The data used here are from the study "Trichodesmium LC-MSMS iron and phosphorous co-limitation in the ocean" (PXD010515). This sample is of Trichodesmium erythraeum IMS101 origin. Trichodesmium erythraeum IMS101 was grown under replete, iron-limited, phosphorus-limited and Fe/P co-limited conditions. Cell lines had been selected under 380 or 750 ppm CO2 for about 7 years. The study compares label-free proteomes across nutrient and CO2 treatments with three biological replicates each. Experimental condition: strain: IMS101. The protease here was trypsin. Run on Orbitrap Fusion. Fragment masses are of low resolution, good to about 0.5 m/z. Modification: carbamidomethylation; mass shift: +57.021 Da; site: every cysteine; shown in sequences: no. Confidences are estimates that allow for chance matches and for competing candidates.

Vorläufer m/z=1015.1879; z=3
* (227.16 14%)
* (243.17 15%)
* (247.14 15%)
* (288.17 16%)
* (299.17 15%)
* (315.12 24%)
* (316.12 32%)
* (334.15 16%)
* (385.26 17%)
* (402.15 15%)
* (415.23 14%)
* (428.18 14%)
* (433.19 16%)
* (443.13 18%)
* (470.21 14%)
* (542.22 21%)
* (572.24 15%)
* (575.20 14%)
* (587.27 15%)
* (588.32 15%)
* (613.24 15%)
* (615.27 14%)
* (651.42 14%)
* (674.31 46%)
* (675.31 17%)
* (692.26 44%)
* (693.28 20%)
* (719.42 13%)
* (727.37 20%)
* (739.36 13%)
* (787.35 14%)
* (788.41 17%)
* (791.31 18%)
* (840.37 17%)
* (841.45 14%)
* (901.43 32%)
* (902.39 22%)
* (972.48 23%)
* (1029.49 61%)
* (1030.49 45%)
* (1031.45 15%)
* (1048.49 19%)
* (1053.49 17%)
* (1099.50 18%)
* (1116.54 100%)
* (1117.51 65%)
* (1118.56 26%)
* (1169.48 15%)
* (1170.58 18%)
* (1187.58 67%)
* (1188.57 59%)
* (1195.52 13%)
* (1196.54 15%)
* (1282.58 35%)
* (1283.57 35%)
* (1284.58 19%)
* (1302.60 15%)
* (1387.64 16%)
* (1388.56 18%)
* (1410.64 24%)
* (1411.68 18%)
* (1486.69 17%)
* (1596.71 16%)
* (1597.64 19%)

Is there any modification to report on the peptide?
No, there is none to report.

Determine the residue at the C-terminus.
Residue: arginine (R).

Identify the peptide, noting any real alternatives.
ANLENANLFEANLIESLASGANLSNANLR (prob. 99%)

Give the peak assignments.
288.17 y2, 299.17 b3, 402.15 y3, 428.18 b4, 542.22 b5, 587.27 y5, 613.24 b6, 674.31 y6, 675.31 y6 M+1, 727.37 b7, 787.35 y7, 840.37 b8, 901.43 y8, 902.39 y8 M+1, 972.48 y9, 1029.49 y10, 1030.49 y10 M+1, 1099.50 b10-NH3 or y11-NH3, 1116.54 y11 or b10, 1169.48 b11-H2O or y12-H2O, 1170.58 y12-NH3 or b11-NH3, 1187.58 y12 or b11, 1283.57 b12-H2O, 1387.64 y14, 1486.69 y28++

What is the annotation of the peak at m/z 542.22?
You are looking at b5 at m/z 542.22, which corresponds to the first 5 residues (ANLEN), charge 1+.

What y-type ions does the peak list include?
y2, y3, y5, y6, y7, y8, y9, y10, y14 and y28.

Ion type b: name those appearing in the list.
b3, b4, b5, b6, b7 and b8.